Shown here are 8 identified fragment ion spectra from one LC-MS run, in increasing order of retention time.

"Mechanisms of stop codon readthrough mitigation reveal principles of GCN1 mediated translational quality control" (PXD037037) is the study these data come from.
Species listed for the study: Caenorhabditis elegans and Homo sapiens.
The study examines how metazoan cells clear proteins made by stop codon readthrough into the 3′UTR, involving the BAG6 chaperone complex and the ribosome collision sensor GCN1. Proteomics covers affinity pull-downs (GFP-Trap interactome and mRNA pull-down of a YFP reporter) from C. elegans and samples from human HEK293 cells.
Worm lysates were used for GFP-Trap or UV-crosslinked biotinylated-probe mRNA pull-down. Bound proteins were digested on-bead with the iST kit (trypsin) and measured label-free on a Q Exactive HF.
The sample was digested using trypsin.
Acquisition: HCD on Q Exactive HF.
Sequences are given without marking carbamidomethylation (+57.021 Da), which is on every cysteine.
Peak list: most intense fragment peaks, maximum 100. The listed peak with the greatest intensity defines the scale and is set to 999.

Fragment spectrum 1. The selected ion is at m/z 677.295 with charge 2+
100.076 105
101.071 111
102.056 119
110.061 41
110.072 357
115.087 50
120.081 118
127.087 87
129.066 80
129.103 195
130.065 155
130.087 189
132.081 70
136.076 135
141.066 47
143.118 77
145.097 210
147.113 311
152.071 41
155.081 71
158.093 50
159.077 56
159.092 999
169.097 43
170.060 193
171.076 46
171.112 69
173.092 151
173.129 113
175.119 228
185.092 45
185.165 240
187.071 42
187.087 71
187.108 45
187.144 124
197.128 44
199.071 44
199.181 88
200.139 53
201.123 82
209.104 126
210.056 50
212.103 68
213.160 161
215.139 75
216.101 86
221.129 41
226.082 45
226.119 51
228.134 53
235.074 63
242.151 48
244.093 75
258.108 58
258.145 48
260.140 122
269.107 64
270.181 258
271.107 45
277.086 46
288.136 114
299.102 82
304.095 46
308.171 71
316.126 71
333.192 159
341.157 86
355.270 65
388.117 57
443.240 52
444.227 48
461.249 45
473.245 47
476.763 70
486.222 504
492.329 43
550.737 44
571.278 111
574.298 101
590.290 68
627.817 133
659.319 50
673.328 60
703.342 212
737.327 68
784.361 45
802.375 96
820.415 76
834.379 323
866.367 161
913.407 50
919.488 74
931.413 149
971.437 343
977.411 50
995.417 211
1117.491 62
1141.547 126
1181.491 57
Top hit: ATWEEM(ox)EQWK (0.99)
Calculated mass: 1352.5707 Da
Cleavages seen: 8 of 9
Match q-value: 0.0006
Fragment annotation: 101.071 [imm(Q)]; 102.056 [imm(E)]; 129.103 [y1-H2O]; 130.087 [y1-NH3]; 145.097 [a2]; 147.113 [y1]; 155.081 [b2-H2O]; 159.092 [imm(W)]; 173.092 [b2]; 333.192 [y2]; 341.157 [b3-H2O]; 443.240 [y3-H2O]; 444.227 [y3-NH3]; 461.249 [y3]; 590.290 [y4]; 673.328 [y5-CH4SO]; 737.327 [y5]; 802.375 [y6-CH4SO]; 866.367 [y6]; 931.413 [y7-CH4SO]; 977.411 [y7-H2O]; 995.417 [y7]; 1117.491 [y8-CH4SO]; 1181.491 [y8]
Likely also present: VLGIHMETSGPGR (2+, m/z 677.35): 175.119 [y1]; 213.160 [b2]; 270.181 [b3]; 473.245 [y5]; 834.379 [y8]; 971.437 [y9]; 1141.547 [y11]

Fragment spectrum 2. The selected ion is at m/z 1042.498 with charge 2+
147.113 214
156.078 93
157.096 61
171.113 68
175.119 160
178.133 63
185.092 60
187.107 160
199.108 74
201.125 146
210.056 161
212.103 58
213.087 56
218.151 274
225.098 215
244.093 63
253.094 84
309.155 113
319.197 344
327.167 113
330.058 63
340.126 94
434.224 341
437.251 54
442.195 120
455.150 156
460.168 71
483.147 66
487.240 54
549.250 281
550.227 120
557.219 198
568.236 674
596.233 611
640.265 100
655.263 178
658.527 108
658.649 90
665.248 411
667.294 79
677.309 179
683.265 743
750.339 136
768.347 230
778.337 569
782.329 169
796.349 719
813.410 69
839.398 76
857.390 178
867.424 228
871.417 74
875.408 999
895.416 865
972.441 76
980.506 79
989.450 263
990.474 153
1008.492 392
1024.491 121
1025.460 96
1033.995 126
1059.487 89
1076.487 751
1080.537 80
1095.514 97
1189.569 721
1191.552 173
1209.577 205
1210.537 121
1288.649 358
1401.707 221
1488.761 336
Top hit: IDDDHSLVISNPTQDDTAK (0.99)
Calculated mass: 2082.9706 Da
Cleavages seen: 14 of 18
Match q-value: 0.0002
Fragment annotation: 147.113 [y1]; 171.113 [int PT-CO]; 199.108 [int PT]; 201.125 [a2]; 212.103 [int NP]; 218.151 [y2]; 225.098 [int HS]; 244.093 [int QD]; 253.094 [int DH]; 309.155 [int PTQ-H2O]; 319.197 [y3]; 327.167 [int PTQ]; 340.126 [int DHS]; 434.224 [y4]; 437.251 [int HSLV]; 442.195 [int PTQD]; 455.150 [int DDHS]; 460.168 [int TQDD]; 483.147 [int DDDH]; 549.250 [y5]; 557.219 [int PTQDD]; 568.236 [a5]; 596.233 [b5]; 655.263 [a6]; 665.248 [b6-H2O]; 677.309 [y6]; 683.265 [b6]; 768.347 [a7]; 778.337 [b7-H2O]; 796.349 [b7]; 813.410 [y15++]; 857.390 [y8-H2O]; 867.424 [a8]; 875.408 [y8]; 895.416 [b8]; 972.441 [y9-NH3]; 980.506 [a9]; 989.450 [y9]; 990.474 [b9-H2O]; 1008.492 [b9]; 1033.995 [p-NH3++]; 1076.487 [y10]; 1095.514 [b10]; 1189.569 [y11]; 1191.552 [b11-H2O]; 1209.577 [b11]; 1288.649 [y12]; 1401.707 [y13]; 1488.761 [y14]

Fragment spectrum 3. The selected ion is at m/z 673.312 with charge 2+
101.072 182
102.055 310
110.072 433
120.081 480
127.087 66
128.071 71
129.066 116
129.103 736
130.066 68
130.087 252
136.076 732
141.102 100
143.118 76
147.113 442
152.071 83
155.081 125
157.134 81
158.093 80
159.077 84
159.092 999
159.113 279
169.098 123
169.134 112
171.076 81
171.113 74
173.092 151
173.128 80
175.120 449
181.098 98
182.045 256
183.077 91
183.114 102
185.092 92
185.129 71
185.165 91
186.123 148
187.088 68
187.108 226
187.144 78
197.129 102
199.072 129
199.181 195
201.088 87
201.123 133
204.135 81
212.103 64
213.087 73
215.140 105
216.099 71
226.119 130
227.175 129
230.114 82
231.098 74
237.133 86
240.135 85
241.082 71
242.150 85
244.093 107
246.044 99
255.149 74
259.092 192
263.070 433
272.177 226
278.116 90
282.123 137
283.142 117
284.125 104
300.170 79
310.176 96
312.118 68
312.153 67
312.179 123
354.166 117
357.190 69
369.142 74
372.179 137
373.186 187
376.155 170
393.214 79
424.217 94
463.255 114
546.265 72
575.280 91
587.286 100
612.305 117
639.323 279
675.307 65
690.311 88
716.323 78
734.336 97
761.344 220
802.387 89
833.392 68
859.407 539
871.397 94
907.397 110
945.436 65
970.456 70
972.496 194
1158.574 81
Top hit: DM(ox)LVNMYSTAGK (0.99)
Calculated mass: 1344.6054 Da
Cleavages seen: 6 of 11
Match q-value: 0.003
Fragment annotation: 129.103 [y1-H2O]; 130.087 [y1-NH3]; 136.076 [imm(Y)]; 147.113 [y1]; 186.123 [y2-H2O]; 187.108 [y2-NH3]; 199.072 [b2-CH4SO]; 204.135 [y2]; 263.070 [b2]; 312.153 [b3-CH4SO]; 376.155 [b3]; 463.255 [y5]; 871.397 [y8]; 970.456 [y9]

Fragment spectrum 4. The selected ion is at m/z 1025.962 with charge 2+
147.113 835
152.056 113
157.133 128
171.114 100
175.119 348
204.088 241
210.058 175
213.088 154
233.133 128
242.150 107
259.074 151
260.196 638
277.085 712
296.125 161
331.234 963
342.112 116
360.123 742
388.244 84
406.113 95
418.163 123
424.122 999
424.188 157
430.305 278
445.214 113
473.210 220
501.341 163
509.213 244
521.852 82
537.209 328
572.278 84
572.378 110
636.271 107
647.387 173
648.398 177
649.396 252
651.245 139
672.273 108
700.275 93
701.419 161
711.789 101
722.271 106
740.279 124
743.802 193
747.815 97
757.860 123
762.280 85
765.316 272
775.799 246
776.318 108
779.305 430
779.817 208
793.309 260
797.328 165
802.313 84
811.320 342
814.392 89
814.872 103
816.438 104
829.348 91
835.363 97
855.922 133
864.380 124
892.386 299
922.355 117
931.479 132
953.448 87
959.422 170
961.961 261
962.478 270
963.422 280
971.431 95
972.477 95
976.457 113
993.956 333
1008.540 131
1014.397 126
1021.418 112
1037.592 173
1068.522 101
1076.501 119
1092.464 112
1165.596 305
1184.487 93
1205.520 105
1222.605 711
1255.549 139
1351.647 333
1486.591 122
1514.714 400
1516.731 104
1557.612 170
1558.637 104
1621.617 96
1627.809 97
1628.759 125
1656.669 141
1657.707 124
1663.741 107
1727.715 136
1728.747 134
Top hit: M(ox)EM(ox)LYEGPHDDEAAVAIK (0.99)
Calculated mass: 2049.9023 Da
Cleavages seen: 16 of 17
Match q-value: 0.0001
Fragment annotation: 147.113 [y1]; 171.114 [int AV]; 213.088 [b2-CH4SO]; 242.150 [int AAV]; 259.074 [b2-H2O]; 260.196 [y2]; 277.085 [b2]; 331.234 [y3]; 360.123 [b3-CH4SO]; 406.113 [b3-H2O]; 424.122 [b3]; 424.188 [int M(ox)LY]; 430.305 [y4]; 473.210 [b4-CH4SO]; 501.341 [y5]; 509.213 [a4]; 537.209 [b4]; 572.378 [y6]; 636.271 [b5-CH4SO]; 672.273 [a5]; 700.275 [b5]; 701.419 [y7]; 740.279 [b12++]; 757.860 [y14++]; 765.316 [b6-CH4SO]; 775.799 [b13++]; 802.313 [b14-H2O++]; 811.320 [b14++]; 814.392 [y15++]; 816.438 [y8]; 931.479 [y9]; 993.956 [p-CH4SO++]; 1068.522 [y10]; 1165.596 [y11]; 1222.605 [y12]; 1351.647 [y13]; 1486.591 [b13-CH4SO]; 1514.714 [y14]; 1557.612 [b14-CH4SO]; 1621.617 [b14]; 1627.809 [y15]; 1727.715 [b16-CH4SO]

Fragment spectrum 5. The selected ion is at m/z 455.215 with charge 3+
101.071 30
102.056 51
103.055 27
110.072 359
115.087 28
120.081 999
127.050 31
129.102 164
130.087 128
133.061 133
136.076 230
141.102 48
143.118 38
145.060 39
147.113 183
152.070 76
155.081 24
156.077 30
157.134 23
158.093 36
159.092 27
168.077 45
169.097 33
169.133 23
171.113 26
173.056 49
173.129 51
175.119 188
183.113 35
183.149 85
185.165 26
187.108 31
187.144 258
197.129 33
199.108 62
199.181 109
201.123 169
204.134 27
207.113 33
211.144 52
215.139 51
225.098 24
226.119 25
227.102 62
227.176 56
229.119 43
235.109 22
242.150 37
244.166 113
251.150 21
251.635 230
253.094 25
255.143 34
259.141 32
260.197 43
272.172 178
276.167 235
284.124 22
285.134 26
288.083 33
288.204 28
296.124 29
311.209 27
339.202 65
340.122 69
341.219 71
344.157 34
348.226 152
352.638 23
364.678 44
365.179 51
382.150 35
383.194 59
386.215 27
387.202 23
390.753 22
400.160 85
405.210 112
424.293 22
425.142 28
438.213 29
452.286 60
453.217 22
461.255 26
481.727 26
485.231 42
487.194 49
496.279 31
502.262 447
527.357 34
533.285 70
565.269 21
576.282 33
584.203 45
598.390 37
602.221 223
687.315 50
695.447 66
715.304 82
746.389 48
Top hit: DFHSDLFPETR (0.99)
Calculated mass: 1362.6204 Da
Cleavages seen: 8 of 10
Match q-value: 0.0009
Fragment annotation: 102.056 [imm(E)]; 110.072 [imm(H)]; 120.081 [imm(F)]; 158.093 [y1-NH3]; 175.119 [y1]; 199.108 [int PE-CO]; 201.123 [int DL-CO]; 225.098 [int HS]; 227.102 [int PE]; 229.119 [int DL]; 235.109 [a2]; 251.635 [y4++]; 259.141 [y2-NH3]; 276.167 [y2]; 285.134 [int FH]; 382.150 [b3-H2O]; 387.202 [y3-H2O]; 400.160 [b3]; 405.210 [y3]; 485.231 [y4-NH3]; 487.194 [b4]; 502.262 [y4]; 602.221 [b5]; 687.315 [a6]; 715.304 [b6]

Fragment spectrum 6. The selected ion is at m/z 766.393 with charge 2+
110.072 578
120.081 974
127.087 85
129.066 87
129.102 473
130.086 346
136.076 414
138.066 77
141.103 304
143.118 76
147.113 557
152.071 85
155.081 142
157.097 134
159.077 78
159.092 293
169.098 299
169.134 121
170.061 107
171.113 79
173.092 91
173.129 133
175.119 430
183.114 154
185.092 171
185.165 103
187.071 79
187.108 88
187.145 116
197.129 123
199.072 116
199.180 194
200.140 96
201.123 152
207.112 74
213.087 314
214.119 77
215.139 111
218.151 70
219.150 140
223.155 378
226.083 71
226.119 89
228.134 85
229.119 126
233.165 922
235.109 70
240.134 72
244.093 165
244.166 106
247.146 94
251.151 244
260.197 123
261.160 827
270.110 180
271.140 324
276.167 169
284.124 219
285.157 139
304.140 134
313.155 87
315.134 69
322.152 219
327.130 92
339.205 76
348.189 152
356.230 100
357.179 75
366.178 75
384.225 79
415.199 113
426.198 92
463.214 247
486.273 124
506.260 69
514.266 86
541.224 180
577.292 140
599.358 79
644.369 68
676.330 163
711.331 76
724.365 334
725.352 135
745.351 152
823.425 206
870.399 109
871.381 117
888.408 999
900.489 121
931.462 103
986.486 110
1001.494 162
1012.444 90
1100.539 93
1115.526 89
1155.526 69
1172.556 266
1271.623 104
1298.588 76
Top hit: LFVGNLPDNVDSNK (0.99)
Calculated mass: 1530.7678 Da
Cleavages seen: 10 of 13
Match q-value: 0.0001
Fragment annotation: 120.081 [imm(F)]; 129.102 [y1-H2O]; 130.086 [y1-NH3]; 147.113 [y1]; 233.165 [a2]; 261.160 [b2]; 271.140 [int VGN]; 285.157 [int GNL]; 327.130 [int PDN]; 348.189 [y3]; 384.225 [int VGNL]; 426.198 [int PDNV]; 463.214 [y4]; 514.266 [b5-NH3]; 541.224 [int PDNVD]; 644.369 [b6]; 676.330 [y6]; 870.399 [y8-H2O]; 871.381 [y8-NH3]; 888.408 [y8]; 1001.494 [y9]; 1115.526 [y10]; 1155.526 [y11-NH3]; 1172.556 [y11]; 1271.623 [b12]

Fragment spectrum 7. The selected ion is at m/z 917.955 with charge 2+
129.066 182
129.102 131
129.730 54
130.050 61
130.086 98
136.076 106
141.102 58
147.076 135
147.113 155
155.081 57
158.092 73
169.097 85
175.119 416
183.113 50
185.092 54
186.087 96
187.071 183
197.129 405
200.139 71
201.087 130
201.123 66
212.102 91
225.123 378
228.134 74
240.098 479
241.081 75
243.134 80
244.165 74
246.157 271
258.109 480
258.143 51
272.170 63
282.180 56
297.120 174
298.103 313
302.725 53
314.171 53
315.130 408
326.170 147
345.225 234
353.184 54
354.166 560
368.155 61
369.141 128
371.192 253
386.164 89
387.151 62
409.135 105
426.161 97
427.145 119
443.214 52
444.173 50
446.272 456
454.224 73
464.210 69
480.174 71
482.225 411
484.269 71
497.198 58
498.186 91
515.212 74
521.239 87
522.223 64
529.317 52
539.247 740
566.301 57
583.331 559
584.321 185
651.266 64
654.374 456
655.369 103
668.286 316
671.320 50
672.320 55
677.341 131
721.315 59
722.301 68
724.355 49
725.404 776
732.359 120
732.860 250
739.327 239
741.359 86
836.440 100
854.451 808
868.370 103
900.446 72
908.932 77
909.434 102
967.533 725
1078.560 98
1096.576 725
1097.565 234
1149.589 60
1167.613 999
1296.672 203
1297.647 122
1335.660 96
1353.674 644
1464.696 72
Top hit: (pyro)-QIEQGEAELEAAHTVAR (0.99)
Calculated mass: 1833.8857 Da
Cleavages seen: 15 of 16
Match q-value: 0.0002
Fragment annotation: 158.092 [y1-NH3]; 175.119 [y1]; 183.113 [int TV-H2O]; 186.087 [int QG]; 187.071 [int GE]; 197.129 [a2]; 201.087 [int EA]; 201.123 [int TV]; 225.123 [b2]; 240.098 [int EQ-H2O]; 243.134 [int IE]; 246.157 [y2]; 258.109 [int EQ]; 297.120 [int EQG-H2O]; 314.171 [int AEL]; 315.130 [int EQG]; 326.170 [a3]; 345.225 [y3]; 353.184 [int IEQ-H2O]; 354.166 [b3]; 371.192 [int IEQ]; 386.164 [int QGEA]; 387.151 [int GEAE]; 443.214 [int EAEL]; 444.173 [int EQGE]; 446.272 [y4]; 464.210 [b4-H2O]; 482.225 [b4]; 484.269 [y9++]; 521.239 [b5-H2O]; 522.223 [b5-NH3]; 539.247 [b5]; 566.301 [y5-NH3]; 583.331 [y5]; 651.266 [b6-NH3]; 654.374 [y6]; 668.286 [b6]; 677.341 [y13++]; 721.315 [b7-H2O]; 722.301 [b7-NH3]; 725.404 [y7]; 732.359 [y14-H2O++]; 732.860 [y14-NH3++]; 739.327 [b7]; 836.440 [y8-H2O]; 854.451 [y8]; 868.370 [b8]; 909.434 [p-NH3++]; 967.533 [y9]; 1078.560 [y10-H2O]; 1096.576 [y10]; 1167.613 [y11]; 1335.660 [y13-H2O]; 1353.674 [y13]

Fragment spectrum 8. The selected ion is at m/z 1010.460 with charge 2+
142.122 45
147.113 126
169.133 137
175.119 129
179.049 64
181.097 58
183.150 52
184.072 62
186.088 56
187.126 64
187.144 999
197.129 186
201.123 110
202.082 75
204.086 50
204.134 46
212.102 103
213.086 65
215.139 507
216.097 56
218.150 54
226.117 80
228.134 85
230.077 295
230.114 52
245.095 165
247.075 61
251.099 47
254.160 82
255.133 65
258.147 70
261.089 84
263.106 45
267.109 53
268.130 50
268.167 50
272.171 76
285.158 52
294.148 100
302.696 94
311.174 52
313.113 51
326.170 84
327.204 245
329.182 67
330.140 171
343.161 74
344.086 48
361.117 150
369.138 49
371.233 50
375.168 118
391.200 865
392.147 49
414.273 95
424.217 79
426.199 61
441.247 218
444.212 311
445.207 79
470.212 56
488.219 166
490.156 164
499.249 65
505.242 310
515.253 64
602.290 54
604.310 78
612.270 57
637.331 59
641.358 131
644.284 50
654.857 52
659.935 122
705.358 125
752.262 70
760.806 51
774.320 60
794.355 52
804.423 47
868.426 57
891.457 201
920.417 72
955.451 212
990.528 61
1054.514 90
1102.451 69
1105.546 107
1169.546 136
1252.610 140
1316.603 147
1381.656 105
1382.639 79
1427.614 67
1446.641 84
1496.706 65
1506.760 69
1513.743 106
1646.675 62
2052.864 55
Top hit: TINDMEFDVSYTVNPM(ox)K (0.99)
Calculated mass: 2018.8965 Da
Cleavages seen: 14 of 16
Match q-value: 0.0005
Fragment annotation: 147.113 [y1]; 187.144 [a2]; 197.129 [b2-H2O]; 201.123 [int TV]; 202.082 [int ND-CO]; 212.102 [int NP]; 215.139 [b2]; 228.134 [int IN]; 230.077 [int ND]; 245.095 [int PM(ox)]; 247.075 [int DM]; 261.089 [int ME]; 294.148 [y2]; 311.174 [b3-H2O]; 327.204 [y3-CH4SO]; 329.182 [b3]; 343.161 [int IND]; 361.117 [int NDM]; 391.200 [y3]; 392.147 [int EFD]; 426.199 [b4-H2O]; 441.247 [y4-CH4SO]; 444.212 [b4]; 488.219 [y4-NH3]; 490.156 [int NDME]; 505.242 [y4]; 604.310 [y5]; 641.358 [y6-CH4SO]; 705.358 [y6]; 804.423 [y7-CH4SO]; 868.426 [y7]; 891.457 [y8-CH4SO]; 955.451 [y8]; 990.528 [y9-CH4SO]; 1054.514 [y9]; 1105.546 [y10-CH4SO]; 1169.546 [y10]; 1252.610 [y11-CH4SO]; 1316.603 [y11]; 1381.656 [y12-CH4SO]